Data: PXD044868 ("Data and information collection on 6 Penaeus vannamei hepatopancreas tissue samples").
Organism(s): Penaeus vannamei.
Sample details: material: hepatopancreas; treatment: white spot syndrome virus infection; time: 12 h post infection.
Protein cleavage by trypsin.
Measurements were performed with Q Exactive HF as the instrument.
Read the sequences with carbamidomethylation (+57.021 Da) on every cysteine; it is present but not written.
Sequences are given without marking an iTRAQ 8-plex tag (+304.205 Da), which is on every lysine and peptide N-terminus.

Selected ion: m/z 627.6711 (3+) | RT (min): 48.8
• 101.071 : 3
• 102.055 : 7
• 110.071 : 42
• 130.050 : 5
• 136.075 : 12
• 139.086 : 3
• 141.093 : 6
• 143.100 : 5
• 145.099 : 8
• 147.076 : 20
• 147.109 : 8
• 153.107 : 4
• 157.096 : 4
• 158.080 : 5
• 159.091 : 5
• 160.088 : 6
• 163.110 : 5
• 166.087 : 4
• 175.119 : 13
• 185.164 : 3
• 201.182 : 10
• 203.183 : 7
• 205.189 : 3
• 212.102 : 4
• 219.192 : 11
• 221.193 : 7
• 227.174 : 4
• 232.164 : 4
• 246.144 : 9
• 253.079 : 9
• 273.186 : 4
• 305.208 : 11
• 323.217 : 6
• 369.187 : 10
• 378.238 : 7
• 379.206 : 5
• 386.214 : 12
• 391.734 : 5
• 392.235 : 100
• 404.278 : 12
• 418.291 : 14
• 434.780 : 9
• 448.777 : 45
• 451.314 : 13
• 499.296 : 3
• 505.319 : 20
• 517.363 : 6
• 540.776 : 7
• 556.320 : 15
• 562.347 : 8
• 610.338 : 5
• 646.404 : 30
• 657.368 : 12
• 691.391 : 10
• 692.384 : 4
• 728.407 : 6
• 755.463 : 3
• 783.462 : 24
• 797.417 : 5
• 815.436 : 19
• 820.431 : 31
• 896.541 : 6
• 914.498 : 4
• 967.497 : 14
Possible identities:
1. SGLEEFVSATGLPNR [0.99]
Formula: C75[13C]7H133N22[15N]O27
Precursor error: -1.7 ppm
Intensity explained: 23%
Bond coverage: 11 of 14
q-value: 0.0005
From protein: Hemocyanin (C7M84_018725, A0A3R7P7W3)
Neutral mass: 1879.991 Da
Stretches of unproven order: S1-L3, P13-N14
Assignments:
102.055 imm. E
175.119 y(1)
369.187 y(3)-NH3
386.214 y(3)
499.296 y(4)
556.320 y(5)
562.347 b(3)
657.368 y(6)
691.391 b(4)
728.407 y(7)
797.417 y(8)-H2O
815.436 y(8)
820.431 b(5)
914.498 y(9)
967.497 b(6)